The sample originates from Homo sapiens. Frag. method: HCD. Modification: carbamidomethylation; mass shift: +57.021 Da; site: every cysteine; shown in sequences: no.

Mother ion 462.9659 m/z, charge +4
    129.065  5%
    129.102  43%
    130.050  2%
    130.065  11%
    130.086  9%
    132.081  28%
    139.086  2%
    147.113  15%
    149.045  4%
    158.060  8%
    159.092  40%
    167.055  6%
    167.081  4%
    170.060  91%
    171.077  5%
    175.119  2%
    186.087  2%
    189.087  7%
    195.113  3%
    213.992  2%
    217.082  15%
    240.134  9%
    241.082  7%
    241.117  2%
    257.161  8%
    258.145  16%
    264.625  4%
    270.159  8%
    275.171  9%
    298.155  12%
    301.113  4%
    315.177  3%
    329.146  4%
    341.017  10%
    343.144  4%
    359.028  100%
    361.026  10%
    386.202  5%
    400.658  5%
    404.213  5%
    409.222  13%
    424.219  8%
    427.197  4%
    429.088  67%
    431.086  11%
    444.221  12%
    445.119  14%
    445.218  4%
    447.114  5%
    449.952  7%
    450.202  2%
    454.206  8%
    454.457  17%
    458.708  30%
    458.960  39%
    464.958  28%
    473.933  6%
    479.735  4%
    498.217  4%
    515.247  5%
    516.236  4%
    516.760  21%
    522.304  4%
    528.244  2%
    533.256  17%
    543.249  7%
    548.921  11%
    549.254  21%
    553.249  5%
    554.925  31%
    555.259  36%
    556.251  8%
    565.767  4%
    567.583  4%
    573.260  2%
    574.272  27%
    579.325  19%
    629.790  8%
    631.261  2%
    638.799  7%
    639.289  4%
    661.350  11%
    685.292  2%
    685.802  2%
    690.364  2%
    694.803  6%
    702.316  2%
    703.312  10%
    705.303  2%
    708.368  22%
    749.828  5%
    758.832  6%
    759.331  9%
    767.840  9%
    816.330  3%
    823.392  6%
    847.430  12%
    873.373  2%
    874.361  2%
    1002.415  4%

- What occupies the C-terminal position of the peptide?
  Residue: lysine (K).

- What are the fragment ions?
  y1-H2O at 129.102 | y1-NH3 at 130.086 | y1 at 147.113 | imm. W at 159.092 | y2-H2O at 257.161 | y2-NH3 at 258.145 | y2 at 275.171 | b2-NH3 at 298.155 | internal DGQ at 301.113 | b2 at 315.177 | b5-NH3²⁺ at 343.144 | y3-H2O at 386.202 | b6-NH3²⁺ at 400.658 | y3 at 404.213 | y6²⁺ at 424.219 | b3-NH3 at 427.197 | b3 at 444.221 | p-NH3⁴⁺ at 458.708 | p-NH3⁴⁺+i at 458.960 | y7-NH3²⁺ at 479.735 | y4-H2O at 515.247 | y4-NH3 at 516.236 | y8²⁺ at 516.760 | y4 at 533.256 | y13³⁺ at 554.925 | b4-H2O at 555.259 | b4 at 573.260 | y9²⁺ at 574.272 | y10-H2O²⁺ at 629.790 | y10²⁺ at 638.799 | y5 at 661.350 | b5-NH3 at 685.292 | y11-NH3²⁺ at 694.803 | b5 at 702.316 | y11²⁺ at 703.312 | y12-H2O²⁺ at 758.832 | y12-NH3²⁺ at 759.331 | y12²⁺ at 767.840 | y6 at 847.430 | b7 at 874.361 | b8 at 1002.415

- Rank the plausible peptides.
  WKEEEDGQWKEEQK [99%]

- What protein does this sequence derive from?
  Protein SEC13 homolog (SEC13, P55735), residues 194 to 207.

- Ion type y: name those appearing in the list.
  y1, y2, y3, y4, y5, y6, y8, y9, y10, y11, y12 and y13.